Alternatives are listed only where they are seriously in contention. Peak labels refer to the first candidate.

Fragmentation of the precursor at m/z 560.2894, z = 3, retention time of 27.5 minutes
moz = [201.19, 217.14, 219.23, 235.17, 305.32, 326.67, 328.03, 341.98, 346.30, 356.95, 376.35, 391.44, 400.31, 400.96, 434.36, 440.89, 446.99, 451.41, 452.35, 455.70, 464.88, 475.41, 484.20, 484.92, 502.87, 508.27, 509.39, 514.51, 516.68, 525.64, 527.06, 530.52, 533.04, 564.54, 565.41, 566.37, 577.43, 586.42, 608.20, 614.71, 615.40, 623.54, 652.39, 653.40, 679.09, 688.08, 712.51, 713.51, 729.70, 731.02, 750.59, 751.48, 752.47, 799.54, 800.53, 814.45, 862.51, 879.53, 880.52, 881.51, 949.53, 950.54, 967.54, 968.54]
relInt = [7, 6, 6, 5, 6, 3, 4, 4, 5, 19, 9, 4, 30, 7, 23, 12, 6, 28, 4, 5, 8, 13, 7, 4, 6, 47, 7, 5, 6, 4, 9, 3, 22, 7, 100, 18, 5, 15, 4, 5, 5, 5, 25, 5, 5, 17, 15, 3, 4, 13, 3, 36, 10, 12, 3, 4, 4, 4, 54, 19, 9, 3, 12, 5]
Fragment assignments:
  356.95 y4++
  376.35 b3++
  400.31 y5++
  434.36 b1
  440.89 b4++
  451.41 y1
  452.35 y1 13C
  464.88 y6++
  475.41 b5-H2O++
  508.27 y2
  509.39 y2 13C
  514.51 y7++
  565.41 y3
  566.37 y3 13C
  586.42 b7++
  623.54 y8++
  652.39 b2
  653.40 b2 13C
  712.51 y4
  713.51 y4 13C
  751.48 b3
  752.47 b3 13C
  799.54 y5
  800.53 y5 13C
  862.51 b4-H2O
  880.52 b4
  881.51 b4 13C
  949.53 b5-H2O
  950.54 b5-H2O 13C
  967.54 b5
  968.54 b5 13C
Sequence: [iTRAQ8plex]-EW[Dioxidation]VESM[Oxidation]GGK[iTRAQ8plex]
Confidence: probable
Chemical formula: C58[13C]14H115N17[15N]2O24S
Monoisotopic mass: 1677.8493 Da
Error: -1.8 ppm
Bond coverage: 8 of 8
Order not fixed by the main ion series: none

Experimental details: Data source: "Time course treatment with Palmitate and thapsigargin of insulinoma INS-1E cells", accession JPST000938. Sample organism: Rattus rattus. The sample: material: INS-1E insulinoma cells; strain: INS-1E. The proteins underwent trypsin digestion. The spectra come from LTQ Orbitrap Velos, and fragmentation was by CID. Fragments were measured at unit resolution, so match them within 0.5 m/z.